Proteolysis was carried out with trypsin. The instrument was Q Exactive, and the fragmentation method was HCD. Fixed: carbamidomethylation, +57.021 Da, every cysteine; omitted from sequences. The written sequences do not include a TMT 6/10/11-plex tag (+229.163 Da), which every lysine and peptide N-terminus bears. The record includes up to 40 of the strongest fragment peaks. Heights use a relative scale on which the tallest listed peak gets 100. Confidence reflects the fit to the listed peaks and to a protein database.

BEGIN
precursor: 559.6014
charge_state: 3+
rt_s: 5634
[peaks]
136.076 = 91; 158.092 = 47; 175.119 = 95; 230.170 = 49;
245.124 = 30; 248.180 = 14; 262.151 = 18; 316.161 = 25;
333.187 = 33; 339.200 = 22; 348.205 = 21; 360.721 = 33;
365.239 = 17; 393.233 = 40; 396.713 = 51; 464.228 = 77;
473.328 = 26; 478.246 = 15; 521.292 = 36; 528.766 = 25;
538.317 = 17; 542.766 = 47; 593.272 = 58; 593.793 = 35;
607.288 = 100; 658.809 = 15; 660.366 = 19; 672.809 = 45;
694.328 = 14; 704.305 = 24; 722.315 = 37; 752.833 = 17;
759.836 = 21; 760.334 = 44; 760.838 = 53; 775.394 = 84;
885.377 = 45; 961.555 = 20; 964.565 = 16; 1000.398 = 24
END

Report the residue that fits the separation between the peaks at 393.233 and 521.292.
gap=128.059; residue=glutamine (Q); residue mass=128.059

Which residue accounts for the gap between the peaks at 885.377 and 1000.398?
The difference is 115.021, which corresponds to aspartate (D), residue mass 115.027.

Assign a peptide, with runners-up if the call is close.
YQRDYEEMASR, 0.99

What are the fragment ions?
mz,ion
136.076,immonium Y
158.092,y1-NH3
175.119,y1
230.170,intact tag
245.124,y2-NH3
262.151,y2
316.161,y3-NH3
333.187,y3
339.200,b3²⁺
365.239,a1
393.233,b1
396.713,b4²⁺
464.228,y4
478.246,b5²⁺
521.292,b2
542.766,b6²⁺
593.272,y5
607.288,b7²⁺
660.366,b3-NH3
672.809,b8²⁺
704.305,y6-H2O
722.315,y6
775.394,b4-NH3
885.377,y7
1000.398,y8

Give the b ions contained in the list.
b1, b2, b3, b4, b5, b6, b7 and b8.

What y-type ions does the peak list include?
y1, y2, y3, y4, y5, y6, y7 and y8.